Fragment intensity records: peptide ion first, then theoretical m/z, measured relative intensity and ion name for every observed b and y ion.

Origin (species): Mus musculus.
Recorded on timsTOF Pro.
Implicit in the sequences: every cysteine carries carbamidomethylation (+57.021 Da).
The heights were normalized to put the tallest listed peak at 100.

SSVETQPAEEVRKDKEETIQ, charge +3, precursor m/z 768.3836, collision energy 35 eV
403.1823 <47> [b4] 632.2886 <66> [b6]
747.3883 <42> [y6] 836.4310 <70> [y14^2]
900.4603 <52> [y15^2] 929.4211 <29> [b9]
950.9842 <81> [y16^2] 971.9713 <100> [b17^2]
990.5102 <59> [y8] 1015.5055 <54> [y17^2]
1022.4951 <67> [b18^2] 1065.0397 <67> [y18^2]
1079.0371 <46> [b19^2]

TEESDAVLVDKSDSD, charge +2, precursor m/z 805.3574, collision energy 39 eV
336.1038 <30> [y3] 360.1401 <64> [b3]
423.1358 <46> [y4] 447.1722 <41> [b4]
551.2308 <52> [y5] 562.1991 <6> [b5]
633.2362 <85> [b6] 666.2577 <60> [y6]
732.3046 <29> [b7] 765.3261 <70> [y7]
845.3887 <100> [b8] 878.4102 <52> [y8]
944.4571 <27> [b9] 977.4786 <76> [y9]
1048.5157 <59> [y10] 1059.4840 <32> [b10]

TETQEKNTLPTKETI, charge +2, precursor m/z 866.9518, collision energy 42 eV
332.1452 <61> [b3] 362.1922 <40> [y3]
460.2038 <69> [b4] 490.2871 <9> [y4]
589.2464 <60> [b5] 591.3348 <40> [y5]
688.3876 <100> [y6] 717.3414 <39> [b6]
801.4716 <9> [y7] 831.3843 <22> [b7]
902.5193 <31> [y8] 932.4319 <46> [b8]
1016.5623 <40> [y9] 1045.5160 <79> [b9]

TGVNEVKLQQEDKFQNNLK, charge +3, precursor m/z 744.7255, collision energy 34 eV
503.7694 <94> [y8^2] 752.8914 <65> [y12^2]
763.4097 <42> [y6] 808.9175 <53> [b14^2]
816.9388 <43> [y13^2] 866.4730 <100> [y14^2]
891.5047 <12> [y7] 930.9943 <64> [y15^2]
969.5364 <50> [b9] 988.0158 <77> [y16^2]
1006.5316 <28> [y8] 1037.5500 <39> [y17^2]
1043.5319 <50> [b18^2]

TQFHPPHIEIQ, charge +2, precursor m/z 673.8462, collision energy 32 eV
377.1819 <43> [b3] 502.2871 <46> [y4]
514.2408 <100> [b4] 611.2936 <35> [b5]
639.3461 <37> [y5] 708.3464 <52> [b6]
736.3988 <7> [y6] 833.4516 <39> [y7]
845.4053 <32> [b7] 958.4894 <15> [b8]
970.5105 <16> [y8] 1087.5320 <32> [b9]

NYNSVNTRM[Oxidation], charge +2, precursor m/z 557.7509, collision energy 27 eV
322.1544 <53> [y2] 392.1565 <20> [b3]
423.2020 <50> [y3] 479.1885 <48> [b4]
537.2449 <100> [y4] 578.2569 <54> [b5]
636.3134 <36> [y5] 692.2998 <9> [b6]
723.3454 <86> [y6] 837.3883 <74> [y7]
949.4486 <65> [b8] 1000.4517 <60> [y8]

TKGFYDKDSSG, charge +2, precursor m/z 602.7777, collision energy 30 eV
493.2253 <14> [y5] 597.3031 <33> [b5]
608.2522 <26> [y6] 712.3301 <21> [b6]
771.3156 <19> [y7] 918.3840 <38> [y8]
975.4054 <100> [y9]

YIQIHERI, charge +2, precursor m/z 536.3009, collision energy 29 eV
405.2133 <46> [b3] 417.2456 <27> [y3]
554.3045 <54> [y4] 667.3886 <38> [y5]
784.3988 <33> [b6] 795.4471 <100> [y6]
908.5312 <20> [y7]